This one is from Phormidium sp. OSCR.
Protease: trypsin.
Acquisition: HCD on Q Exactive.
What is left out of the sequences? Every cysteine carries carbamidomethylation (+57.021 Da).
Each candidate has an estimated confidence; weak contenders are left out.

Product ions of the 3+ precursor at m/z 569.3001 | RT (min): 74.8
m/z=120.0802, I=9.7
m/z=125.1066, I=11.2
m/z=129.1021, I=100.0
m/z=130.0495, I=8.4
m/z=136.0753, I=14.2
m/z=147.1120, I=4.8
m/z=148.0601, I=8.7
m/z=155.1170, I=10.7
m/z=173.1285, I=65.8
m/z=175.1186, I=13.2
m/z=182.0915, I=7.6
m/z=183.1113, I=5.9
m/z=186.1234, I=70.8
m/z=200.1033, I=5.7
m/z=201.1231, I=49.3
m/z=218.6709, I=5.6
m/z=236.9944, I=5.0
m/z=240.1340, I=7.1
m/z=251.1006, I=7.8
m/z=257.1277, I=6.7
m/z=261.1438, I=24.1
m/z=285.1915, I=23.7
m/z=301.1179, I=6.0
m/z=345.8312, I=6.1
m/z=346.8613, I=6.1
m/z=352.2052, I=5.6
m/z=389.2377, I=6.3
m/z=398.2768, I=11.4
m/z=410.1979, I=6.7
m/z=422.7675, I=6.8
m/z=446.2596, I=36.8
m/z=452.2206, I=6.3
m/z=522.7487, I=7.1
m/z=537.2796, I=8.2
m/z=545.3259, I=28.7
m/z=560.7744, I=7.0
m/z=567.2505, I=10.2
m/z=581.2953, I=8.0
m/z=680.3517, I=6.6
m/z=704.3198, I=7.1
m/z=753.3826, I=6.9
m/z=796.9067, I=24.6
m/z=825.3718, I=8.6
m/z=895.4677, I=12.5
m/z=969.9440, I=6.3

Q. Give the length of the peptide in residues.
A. 17 residues long.

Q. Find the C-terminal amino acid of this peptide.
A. Residue: glutamate (E).

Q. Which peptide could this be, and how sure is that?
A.
#1 LSGGDHLHSGTVVGKLE | almost certain, 99%

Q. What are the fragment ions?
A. 130.0495 y1-H2O; 148.0601 y1; 173.1285 a2; 183.1113 b2-H2O; 186.1234 GK internal; 201.1231 b2; 240.1340 b3-H2O; 261.1438 y2; 285.1915 VGK internal; 389.2377 y3; 398.2768 VGKL internal; 446.2596 y4; 522.7487 b11-H2O 2+; 545.3259 y5; 567.2505 b6; 753.3826 y15 2+; 796.9067 y16 2+

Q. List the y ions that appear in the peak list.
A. y1, y2, y3, y4, y5, y15 and y16.

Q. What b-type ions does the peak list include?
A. b2 and b6.